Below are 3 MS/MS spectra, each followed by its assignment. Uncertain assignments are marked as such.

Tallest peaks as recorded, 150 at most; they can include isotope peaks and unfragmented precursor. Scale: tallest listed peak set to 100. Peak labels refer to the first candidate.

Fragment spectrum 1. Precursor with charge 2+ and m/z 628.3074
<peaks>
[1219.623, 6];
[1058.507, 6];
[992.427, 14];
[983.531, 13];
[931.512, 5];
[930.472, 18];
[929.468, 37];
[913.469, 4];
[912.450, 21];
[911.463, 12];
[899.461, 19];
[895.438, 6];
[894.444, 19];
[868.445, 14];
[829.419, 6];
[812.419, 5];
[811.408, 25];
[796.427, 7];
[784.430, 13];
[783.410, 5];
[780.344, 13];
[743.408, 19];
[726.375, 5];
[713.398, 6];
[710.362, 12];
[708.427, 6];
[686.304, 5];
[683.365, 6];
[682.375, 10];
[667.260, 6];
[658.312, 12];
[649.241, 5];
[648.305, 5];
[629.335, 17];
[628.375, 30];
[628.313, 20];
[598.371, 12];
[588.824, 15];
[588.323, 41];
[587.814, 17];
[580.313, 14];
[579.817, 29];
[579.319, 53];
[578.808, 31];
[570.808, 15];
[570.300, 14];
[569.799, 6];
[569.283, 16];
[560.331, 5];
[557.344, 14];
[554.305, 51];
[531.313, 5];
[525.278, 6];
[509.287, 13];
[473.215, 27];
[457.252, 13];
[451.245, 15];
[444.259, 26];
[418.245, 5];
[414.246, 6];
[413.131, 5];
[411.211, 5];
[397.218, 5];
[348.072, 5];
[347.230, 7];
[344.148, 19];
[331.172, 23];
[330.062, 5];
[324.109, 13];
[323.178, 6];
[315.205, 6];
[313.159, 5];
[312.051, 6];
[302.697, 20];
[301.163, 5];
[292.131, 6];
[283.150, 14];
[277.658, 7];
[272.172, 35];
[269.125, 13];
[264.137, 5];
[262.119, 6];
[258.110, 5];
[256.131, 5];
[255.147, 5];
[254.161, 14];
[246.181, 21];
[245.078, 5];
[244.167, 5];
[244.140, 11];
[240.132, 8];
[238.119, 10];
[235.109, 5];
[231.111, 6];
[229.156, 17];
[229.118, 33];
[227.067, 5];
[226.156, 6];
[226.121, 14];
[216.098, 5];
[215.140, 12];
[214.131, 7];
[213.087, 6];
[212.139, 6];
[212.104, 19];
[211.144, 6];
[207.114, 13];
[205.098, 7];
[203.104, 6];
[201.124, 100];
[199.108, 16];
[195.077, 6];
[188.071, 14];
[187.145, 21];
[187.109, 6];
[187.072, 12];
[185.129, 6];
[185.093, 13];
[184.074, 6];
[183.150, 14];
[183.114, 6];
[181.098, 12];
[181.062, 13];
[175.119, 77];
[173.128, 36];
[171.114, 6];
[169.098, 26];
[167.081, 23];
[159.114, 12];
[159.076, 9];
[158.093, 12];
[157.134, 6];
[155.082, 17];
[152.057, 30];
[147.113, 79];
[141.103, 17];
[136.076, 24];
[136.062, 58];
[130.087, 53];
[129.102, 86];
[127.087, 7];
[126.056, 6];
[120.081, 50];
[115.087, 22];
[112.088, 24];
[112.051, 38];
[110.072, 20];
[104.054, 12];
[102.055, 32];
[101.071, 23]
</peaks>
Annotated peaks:
- imm. Q, 101.07
- imm. E, 102.06
- imm. R-NH3, 112.09
- y1-H2O, 129.10
- y1-NH3, 130.09
- y1, 147.11
- b2, 214.13
- y2-NH3, 229.16
- y2, 246.18
- b3-H3PO4, 283.15
- y3, 347.23
- b4-H3PO4, 411.21
- b6-H3PO4, 569.28
- prec-H3PO4(2+), 579.32
- prec-H3PO4(2+) isotope, 579.82
- b6-H2O, 649.24
- b6, 667.26
- b7, 780.34
- b8-H3PO4, 811.41
- b9-H3PO4, 912.45
- b9-H2O, 992.43
Matches:
1) RGS(+79.97)QSALETVK, favoured, 70%
2) RGSQS(+79.97)ALETVK, outside chance, 30%
The site of the modification is ambiguous.

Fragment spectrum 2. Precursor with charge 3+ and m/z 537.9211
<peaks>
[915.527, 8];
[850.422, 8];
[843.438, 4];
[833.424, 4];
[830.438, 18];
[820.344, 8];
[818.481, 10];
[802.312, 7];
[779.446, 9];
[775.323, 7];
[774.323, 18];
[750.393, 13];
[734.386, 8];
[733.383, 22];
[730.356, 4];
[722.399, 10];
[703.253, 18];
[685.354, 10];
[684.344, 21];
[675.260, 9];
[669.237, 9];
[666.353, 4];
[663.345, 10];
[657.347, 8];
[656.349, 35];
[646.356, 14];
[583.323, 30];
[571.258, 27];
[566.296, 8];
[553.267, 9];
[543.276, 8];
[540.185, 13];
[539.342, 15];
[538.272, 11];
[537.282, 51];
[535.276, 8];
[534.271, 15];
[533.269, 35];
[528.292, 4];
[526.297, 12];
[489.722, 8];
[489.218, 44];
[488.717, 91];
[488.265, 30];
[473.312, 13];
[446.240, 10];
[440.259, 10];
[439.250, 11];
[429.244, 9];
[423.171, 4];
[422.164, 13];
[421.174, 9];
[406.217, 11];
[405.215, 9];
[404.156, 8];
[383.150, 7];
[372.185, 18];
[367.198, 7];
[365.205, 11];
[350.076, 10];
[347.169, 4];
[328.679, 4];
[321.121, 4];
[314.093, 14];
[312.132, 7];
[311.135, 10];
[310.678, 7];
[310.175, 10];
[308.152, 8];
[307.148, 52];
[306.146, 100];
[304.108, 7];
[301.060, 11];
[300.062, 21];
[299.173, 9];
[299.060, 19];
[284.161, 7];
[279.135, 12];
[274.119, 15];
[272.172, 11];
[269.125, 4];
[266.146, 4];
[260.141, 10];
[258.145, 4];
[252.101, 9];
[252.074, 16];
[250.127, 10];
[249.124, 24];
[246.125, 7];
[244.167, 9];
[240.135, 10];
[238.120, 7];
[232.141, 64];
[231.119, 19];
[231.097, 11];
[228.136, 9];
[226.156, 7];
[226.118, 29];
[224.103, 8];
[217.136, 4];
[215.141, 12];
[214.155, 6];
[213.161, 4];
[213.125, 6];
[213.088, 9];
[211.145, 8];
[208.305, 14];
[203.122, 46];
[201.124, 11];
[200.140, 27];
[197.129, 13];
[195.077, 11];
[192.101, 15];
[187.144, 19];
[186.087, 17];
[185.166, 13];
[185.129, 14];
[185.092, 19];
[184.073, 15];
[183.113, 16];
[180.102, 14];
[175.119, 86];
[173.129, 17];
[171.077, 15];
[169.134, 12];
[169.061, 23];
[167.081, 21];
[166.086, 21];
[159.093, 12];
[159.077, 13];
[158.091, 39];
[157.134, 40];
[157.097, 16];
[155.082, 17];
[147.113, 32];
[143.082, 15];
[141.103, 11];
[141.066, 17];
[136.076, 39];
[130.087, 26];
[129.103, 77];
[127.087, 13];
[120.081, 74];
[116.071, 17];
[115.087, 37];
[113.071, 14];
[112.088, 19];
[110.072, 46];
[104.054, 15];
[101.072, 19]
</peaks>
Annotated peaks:
- imm. R-NH3, 112.09
- y1-NH3, 158.09
- y1-NH3 isotope, 159.09
- y1, 175.12
- y2, 232.14
- y3, 347.17
- y7(2+), 367.20
- b7-NH3(2+), 383.15
- y4, 446.24
- y5, 533.27
- y5 isotope, 534.27
- y5 2nd isotope, 535.28
- b6-H3PO4, 571.26
- y6, 646.36
- b6, 669.24
- b7-H3PO4, 684.34
- y7, 733.38
- y7 isotope, 734.39
- y8, 830.44
Matches:
1) S(+79.97)GSRSNLPSISVDGR, uncertain, 45%
2) SGSRS(+79.97)NLPSISVDGR, outside chance, 30%
3) SGS(+79.97)RSNLPSISVDGR, outside chance, 25%
The site of the modification is ambiguous.

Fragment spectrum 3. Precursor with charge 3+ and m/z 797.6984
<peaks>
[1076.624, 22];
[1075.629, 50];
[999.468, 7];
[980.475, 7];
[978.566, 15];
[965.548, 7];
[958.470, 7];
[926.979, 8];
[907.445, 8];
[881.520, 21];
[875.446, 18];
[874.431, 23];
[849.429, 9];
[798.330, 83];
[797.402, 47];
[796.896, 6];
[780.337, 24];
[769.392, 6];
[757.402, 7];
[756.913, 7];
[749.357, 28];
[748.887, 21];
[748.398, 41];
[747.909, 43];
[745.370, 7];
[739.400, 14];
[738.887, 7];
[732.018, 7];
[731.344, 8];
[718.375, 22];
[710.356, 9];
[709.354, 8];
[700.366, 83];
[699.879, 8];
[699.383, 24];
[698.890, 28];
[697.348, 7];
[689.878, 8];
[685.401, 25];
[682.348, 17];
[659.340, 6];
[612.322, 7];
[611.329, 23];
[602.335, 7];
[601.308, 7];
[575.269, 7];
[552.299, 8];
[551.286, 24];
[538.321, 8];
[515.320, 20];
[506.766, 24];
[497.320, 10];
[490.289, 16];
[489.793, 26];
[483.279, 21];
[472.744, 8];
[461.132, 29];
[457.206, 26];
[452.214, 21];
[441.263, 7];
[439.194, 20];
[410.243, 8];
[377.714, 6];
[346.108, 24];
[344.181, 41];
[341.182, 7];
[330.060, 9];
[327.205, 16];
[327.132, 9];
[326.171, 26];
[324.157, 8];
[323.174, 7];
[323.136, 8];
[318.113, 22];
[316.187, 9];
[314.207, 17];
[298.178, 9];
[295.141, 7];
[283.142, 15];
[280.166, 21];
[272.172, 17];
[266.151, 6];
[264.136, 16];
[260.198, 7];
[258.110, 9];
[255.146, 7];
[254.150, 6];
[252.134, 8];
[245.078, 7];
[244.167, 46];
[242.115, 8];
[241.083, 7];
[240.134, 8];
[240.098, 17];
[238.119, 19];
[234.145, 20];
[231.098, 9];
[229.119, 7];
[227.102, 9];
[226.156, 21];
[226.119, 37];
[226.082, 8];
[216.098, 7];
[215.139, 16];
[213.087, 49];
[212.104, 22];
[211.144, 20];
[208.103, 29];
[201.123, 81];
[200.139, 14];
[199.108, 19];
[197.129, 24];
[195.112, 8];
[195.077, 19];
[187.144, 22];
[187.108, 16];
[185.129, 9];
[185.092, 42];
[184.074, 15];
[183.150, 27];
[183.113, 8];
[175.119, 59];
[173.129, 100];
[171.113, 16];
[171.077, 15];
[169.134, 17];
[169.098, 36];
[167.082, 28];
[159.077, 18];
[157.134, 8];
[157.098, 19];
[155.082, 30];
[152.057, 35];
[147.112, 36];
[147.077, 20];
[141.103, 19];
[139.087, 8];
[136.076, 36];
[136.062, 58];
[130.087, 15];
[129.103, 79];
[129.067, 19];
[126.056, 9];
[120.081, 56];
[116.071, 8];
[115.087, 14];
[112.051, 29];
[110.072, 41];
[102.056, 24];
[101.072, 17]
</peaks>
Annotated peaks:
- a1, 102.06
- imm. H, 110.07
- y1-H2O, 129.10
- y1-NH3, 130.09
- y1, 147.11
- b2-H2O, 213.09
- y2-H2O, 226.16
- b2, 231.10
- y2, 244.17
- a3, 316.19
- b3-H2O, 326.17
- b3, 344.18
- y8(2+), 441.26
- b4-H2O, 457.21
- y9(2+), 489.79
- y4, 497.32
- y10(2+), 538.32
- y12(2+), 697.35
- y13-H3PO4(2+), 698.89
- y16-H3PO4(2+), 874.43
- y8, 881.52
- y9, 978.57
- y10, 1075.63
- y10 isotope, 1076.62
Matches:
1) (+42.01)-STIMASS(+79.97)PTHT(+79.97)PPPSTVPRPK, uncertain, 50%
2) (+42.01)-STIMASS(+79.97)PT(+79.97)HTPPPSTVPRPK, outside chance, 20%
3) (+42.01)-STIMAS(+79.97)SPTHT(+79.97)PPPSTVPRPK, outside chance, 15%
4) (+42.01)-STIMAS(+79.97)SPT(+79.97)HTPPPSTVPRPK, outside chance, 5%
The site of the modification is ambiguous.

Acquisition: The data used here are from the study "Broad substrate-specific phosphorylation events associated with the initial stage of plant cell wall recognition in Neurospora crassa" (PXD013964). The sample originates from Neurospora crassa. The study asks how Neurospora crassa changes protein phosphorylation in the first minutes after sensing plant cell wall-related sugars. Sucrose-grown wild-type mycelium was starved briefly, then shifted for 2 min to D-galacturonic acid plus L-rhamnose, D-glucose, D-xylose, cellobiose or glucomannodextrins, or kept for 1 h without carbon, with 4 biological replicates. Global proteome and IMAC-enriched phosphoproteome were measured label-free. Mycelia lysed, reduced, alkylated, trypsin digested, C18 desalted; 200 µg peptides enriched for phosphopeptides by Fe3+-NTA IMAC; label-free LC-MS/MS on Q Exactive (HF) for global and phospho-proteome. Digestion was done with trypsin.